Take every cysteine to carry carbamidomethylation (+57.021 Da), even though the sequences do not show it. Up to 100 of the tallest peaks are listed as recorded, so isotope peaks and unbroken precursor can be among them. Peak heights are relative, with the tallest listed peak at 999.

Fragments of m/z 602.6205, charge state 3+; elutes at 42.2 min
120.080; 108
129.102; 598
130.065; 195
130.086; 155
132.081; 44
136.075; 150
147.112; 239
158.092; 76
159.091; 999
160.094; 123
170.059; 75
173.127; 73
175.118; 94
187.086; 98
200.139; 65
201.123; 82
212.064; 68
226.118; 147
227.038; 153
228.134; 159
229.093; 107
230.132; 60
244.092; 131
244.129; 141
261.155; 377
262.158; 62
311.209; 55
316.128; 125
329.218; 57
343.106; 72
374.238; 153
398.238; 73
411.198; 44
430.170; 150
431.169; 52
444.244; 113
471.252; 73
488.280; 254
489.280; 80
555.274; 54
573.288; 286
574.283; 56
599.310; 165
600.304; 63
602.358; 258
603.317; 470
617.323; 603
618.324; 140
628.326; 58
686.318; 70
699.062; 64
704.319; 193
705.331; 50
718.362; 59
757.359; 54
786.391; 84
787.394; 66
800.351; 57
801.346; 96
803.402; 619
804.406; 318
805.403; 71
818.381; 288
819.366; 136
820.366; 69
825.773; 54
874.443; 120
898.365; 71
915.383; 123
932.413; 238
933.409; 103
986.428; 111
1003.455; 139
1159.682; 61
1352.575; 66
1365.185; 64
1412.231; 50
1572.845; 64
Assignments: y1-H2O = 129.102 | y1-NH3 = 130.086 | y1 = 147.112 | imm W = 159.091 | imm W isotope = 160.094 | int(SI-CO) = 173.127 | int(NL-CO) = 200.139 | int(SI) = 201.123 | int(NL) = 228.134 | int(NN) = 229.093 | int(EN) = 244.092 | y2-NH3 = 244.129 | y2 = 261.155 | y2 isotope = 262.158 | b3-H2O = 311.209 | int(WE) = 316.128 | b3 = 329.218 | y3 = 374.238 | int(WEN) = 430.170 | int(MNNA) = 431.169 | b4 = 444.244 | y4-NH3 = 471.252 | y4 = 488.280 | y4 isotope = 489.280 | b5-H2O = 555.274 | b5 = 573.288 | y5-H2O = 599.310 | y5-NH3 = 600.304 | y5 = 617.323 | y5 isotope = 618.324 | b6-H2O = 686.318 | b6 = 704.319 | b7-H2O = 800.351 | b7-NH3 = 801.346 | y6 = 803.402 | y6 isotope = 804.406 | y6 2nd isotope = 805.403 | b7 = 818.381 | y7 = 874.443 | b8-NH3 = 915.383 | b8 = 932.413 | b8 isotope = 933.409 | b9-NH3 = 986.428 | b9 = 1003.455
Candidate: KSIDEMNNAWENLNK (secure, 99%)
Elemental formula: C76H120N22O27S | Calculated monoisotopic mass: 1804.8414 Da | Mass error: -1.0 ppm | Bond coverage: 12 of 14 | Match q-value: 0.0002

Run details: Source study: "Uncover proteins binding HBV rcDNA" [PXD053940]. The biological material was derived from Homo sapiens. Sample details: strain: HepG2-NTCP-K7; material: cell extract; time: 5 min; extract: streptavidin bead pull-down, urea elution. Peptides were generated by digestion with trypsin. Instrument used: Orbitrap Exploris 480. Fragmentation used: HCD.